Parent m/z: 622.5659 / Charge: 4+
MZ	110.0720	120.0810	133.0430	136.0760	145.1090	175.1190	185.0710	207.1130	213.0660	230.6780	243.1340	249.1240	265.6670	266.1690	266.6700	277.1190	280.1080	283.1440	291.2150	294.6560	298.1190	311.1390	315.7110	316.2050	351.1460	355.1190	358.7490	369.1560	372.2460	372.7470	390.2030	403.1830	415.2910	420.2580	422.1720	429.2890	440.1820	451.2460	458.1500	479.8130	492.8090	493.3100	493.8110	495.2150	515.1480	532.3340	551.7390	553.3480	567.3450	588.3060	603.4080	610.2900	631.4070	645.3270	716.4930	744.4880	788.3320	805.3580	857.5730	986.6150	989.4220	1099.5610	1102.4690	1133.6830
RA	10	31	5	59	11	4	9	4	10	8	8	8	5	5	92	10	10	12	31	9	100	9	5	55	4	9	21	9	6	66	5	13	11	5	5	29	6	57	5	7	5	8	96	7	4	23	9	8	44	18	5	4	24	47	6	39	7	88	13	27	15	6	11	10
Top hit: [iTRAQ4plex]-K[iTRAQ4plex]DVILQDDDVEC[Carbamidomethyl]TM[Oxidation]TEK[iTRAQ4plex]
How sure: 90%
Calculated mass: 2486.2246 Da
Protein's organism: Mus musculus
Measured neutral mass: 2486.234 Da
Peak labels:
immonium C(cam): 133.04
cleaved tag: 145.11
b2 2+: 266.67
y1: 291.22
b3 2+: 316.21
b4 2+: 372.75
y2: 420.26
b5 2+: 429.29
b2: 532.33
a3: 603.41
b3: 631.41
a4: 716.49
b4: 744.49
b5: 857.57

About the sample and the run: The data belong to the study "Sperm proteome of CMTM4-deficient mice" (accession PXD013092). The sample under study is from Mus musculus. Experimental condition: material: sperm; itraq mix: Cmtm4 knockout and wild type. The protease here was trypsin. The spectra were recorded on Q Exactive.